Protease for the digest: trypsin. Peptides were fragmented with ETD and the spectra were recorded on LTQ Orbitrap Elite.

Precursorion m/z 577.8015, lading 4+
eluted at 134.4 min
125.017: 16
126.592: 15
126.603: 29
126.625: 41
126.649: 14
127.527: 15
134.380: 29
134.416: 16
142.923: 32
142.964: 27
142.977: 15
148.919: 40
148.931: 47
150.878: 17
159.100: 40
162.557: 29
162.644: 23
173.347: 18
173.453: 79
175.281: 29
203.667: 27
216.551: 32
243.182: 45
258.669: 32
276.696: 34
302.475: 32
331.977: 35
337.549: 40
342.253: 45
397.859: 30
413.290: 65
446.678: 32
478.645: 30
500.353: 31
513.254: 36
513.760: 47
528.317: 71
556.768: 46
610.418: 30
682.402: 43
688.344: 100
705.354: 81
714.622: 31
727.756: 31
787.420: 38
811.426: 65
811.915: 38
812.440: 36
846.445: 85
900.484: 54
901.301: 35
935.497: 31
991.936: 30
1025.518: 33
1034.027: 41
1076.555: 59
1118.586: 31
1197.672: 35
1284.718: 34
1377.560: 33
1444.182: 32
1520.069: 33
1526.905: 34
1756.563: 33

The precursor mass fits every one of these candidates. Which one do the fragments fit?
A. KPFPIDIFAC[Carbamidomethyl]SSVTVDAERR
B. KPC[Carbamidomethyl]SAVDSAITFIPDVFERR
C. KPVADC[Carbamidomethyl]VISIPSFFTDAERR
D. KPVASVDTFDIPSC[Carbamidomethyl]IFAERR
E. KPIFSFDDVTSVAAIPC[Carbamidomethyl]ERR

Best fit: C

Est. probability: 99%
Annotation: 159.100 z(1), 243.182 c(2), 342.253 c(3), 413.290 c(4), 513.254 z(8)++, 513.760 z(8)++ isotope, 528.317 c(5), 556.768 z(9)++, 688.344 c(6), 705.354 z(12)++, 787.420 c(7), 811.426 z(14)++, 900.484 c(8), 1034.027 z(18)++, 1197.672 c(11), 1284.718 c(12)